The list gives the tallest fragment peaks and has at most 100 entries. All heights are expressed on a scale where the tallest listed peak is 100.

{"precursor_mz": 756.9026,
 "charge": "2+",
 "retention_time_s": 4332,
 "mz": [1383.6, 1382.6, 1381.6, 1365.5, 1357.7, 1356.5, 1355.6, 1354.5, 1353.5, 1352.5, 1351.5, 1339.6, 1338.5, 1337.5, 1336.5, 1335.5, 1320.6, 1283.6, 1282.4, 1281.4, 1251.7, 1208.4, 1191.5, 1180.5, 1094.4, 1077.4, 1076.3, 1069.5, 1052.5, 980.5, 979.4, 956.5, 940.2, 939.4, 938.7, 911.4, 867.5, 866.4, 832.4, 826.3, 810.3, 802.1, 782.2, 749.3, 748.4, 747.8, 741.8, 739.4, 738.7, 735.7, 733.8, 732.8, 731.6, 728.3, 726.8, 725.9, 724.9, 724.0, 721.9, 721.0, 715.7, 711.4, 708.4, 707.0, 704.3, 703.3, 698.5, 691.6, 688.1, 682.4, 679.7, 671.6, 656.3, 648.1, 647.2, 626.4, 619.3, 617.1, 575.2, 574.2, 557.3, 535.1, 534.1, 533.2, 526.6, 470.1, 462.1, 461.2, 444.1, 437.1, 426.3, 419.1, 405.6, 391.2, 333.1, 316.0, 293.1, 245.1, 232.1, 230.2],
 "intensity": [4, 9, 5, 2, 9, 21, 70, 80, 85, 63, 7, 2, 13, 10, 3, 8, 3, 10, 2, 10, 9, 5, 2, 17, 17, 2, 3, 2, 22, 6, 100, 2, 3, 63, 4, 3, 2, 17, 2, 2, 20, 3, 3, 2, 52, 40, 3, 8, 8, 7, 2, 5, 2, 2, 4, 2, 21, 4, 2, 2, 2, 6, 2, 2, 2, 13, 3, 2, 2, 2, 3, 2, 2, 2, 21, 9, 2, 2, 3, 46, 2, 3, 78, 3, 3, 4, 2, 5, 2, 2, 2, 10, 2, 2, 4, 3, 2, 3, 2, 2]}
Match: (+304.21)-NDLYELQASR
P(correct): 99%
Alternative assignments: none found
Mods: a TMTpro tag on the N-terminus
Formula: C59[13C]7H106N16[15N]2O22
Calculated monoisotopic mass: 1511.7905 Da
Explained intensity: 47%
Protein: Host cell factor 1 (HCFC1, P51610)
Protein positions: 108-117
Organism: Homo sapiens
Precursor neutral mass: 1511.791 Da
Fragment ions: y3-NH3 at 316.0, y3 at 333.1, b1 at 419.1, y4-NH3 at 444.1, y4 at 461.2, y4 13C at 462.1, b2 at 534.1, b2 13C at 535.1, y5 at 574.2, y5 13C at 575.2, a3 at 619.3, b3 at 647.2, b3 13C at 648.1, y6 at 703.3, y6 13C at 704.3, p-H2O^2 at 747.8, a4 at 782.2, b4 at 810.3, y7 at 866.4, y7 13C at 867.5, a5 at 911.4, b5 at 939.4, b5 13C at 940.2, y8 at 979.4, y8 13C at 980.5, b6 at 1052.5, y9-H2O at 1076.3, y9 at 1094.4, b7 at 1180.5, b8 at 1251.7, b9-H2O at 1320.6, b9 at 1338.5, b9 13C at 1339.6

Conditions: Species: Homo sapiens. Sample conditions: strain: THP-1; material: cells, anti-FLAG immunoprecipitate; treatment: anti-FLAG pull-down; mixed bait: parental, FLAG-KANSL2, FLAG-KANSL3, FLAG-KAT8. Peptides were produced with trypsin as the protease. The measurements used Orbitrap Fusion Lumos as the mass spectrometer and CID for fragmentation. Fragment masses are of low resolution, good to about 0.5 m/z.